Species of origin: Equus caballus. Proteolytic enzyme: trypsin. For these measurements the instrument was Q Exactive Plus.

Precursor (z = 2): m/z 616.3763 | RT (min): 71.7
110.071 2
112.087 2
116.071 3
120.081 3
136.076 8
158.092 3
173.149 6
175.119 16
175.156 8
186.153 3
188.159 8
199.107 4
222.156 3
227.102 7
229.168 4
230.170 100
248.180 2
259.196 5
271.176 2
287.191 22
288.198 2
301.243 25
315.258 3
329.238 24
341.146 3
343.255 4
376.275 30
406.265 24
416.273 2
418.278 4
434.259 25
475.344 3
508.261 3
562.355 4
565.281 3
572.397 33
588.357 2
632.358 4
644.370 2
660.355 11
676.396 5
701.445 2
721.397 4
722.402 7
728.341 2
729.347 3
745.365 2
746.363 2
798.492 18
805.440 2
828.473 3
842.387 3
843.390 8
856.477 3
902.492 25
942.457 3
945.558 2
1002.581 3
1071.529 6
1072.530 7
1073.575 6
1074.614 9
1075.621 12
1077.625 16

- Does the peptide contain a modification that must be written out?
  Yes - a TMT 6/10/11-plex tag on the N-terminus and a TMT 6/10/11-plex tag on K7.

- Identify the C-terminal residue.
  Residue: lysine (K).

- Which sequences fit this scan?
  (+229.16)-GFPEPVK(+229.16)
Reliability: 99%

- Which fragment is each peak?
  120.081 is imm F; 230.170 is tag ion; 259.196 is a1; 287.191 is b1; 376.275 is y1; 406.265 is a2; 434.259 is b2; 475.344 is y2; 572.397 is y3; 632.358 is a4; 660.355 is b4; 701.445 is y4; 798.492 is y5; 856.477 is b6; 945.558 is y6

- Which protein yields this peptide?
  Ig-like domain-containing protein (A0A9L0SDG9), residues 76 to 82; number of other genes with the same peptide: 8.

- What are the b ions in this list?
  b1, b2, b4 and b6.